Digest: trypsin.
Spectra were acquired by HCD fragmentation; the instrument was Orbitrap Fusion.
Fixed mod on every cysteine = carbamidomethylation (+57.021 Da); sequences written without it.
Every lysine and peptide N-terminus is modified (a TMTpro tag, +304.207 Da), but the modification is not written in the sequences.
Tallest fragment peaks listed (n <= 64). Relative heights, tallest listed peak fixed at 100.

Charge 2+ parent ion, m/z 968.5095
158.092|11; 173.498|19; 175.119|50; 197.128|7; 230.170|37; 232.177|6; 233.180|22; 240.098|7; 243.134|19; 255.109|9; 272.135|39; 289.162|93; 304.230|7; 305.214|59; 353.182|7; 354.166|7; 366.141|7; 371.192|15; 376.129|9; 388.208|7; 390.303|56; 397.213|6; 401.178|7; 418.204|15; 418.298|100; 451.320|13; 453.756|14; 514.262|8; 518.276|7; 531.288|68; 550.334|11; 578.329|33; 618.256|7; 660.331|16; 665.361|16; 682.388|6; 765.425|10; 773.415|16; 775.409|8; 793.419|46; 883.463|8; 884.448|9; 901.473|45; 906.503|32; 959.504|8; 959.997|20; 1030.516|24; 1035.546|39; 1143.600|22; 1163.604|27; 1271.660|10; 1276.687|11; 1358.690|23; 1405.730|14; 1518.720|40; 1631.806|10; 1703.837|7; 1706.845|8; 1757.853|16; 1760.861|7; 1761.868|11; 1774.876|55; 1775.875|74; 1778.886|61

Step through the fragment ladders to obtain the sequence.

Neutral mass 1935.004 Da (precursor m/z 968.5095, 2+).

Reading the y ions from the C-terminus, with water plus a proton (19.018) as the start:
y1 175.119: +156.101 = R
y2 289.162: +114.043 = N
y3 418.204: +129.042 = E
y4 531.288: +113.084 = L/I
y5 660.331: +129.043 = E
y6 773.415: +113.084 = L/I
y7 901.473: +128.058 = Q
y8 1030.516: +129.043 = E
y9 1143.600: +113.084 = L/I
y10 1271.660: +128.060 = Q
y11 1358.690: +87.030 = S
y12 1518.720: +160.030 = C(+57.02)
End of the y ladder to MH+: 417.29 = L/I with the terminal +304.21

b series (read from the N-terminus; start 1.007, a proton):
b1 418.298: +417.291 = L/I with the terminal +304.21
b2 578.329: +160.031 = C(+57.02)
b3 665.361: +87.032 = S
b4 793.419: +128.058 = Q
b5 906.503: +113.084 = L/I
b6 1035.546: +129.043 = E
b7 1163.604: +128.058 = Q
b8 1276.687: +113.083 = L/I
b9 1405.730: +129.043 = E

The spectrum matches LCSQLEQLELENR, whose calculated mass is 1935.006 Da. The masses do not tell L from I, so that choice is not read from the ladders.

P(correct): 99%
Fragment annotation: 175.119 -> y1; 289.162 -> y2; 418.204 -> y3; 531.288 -> y4; 660.331 -> y5; 773.415 -> y6; 901.473 -> y7; 1030.516 -> y8; 1143.600 -> y9; 1271.660 -> y10; 1358.690 -> y11; 1518.720 -> y12; 418.298 -> b1; 578.329 -> b2; 665.361 -> b3; 793.419 -> b4; 906.503 -> b5; 1035.546 -> b6; 1163.604 -> b7; 1276.687 -> b8; 1405.730 -> b9; 158.092 -> y1-NH3; 272.135 -> y2-NH3; 401.178 -> y3-NH3; 514.262 -> y4-NH3; 883.463 -> y7-H2O; 884.448 -> y7-NH3; 775.409 -> b4-H2O; 390.303 -> a1; 550.334 -> a2; 765.425 -> a4; 959.504 -> precursor-H2O++; 959.997 -> precursor-NH3++; 243.134 -> int. LE; 353.182 -> int. QLE-H2O; 371.192 -> int. QLE; 376.129 -> int. CSQ; 305.214 -> intact tag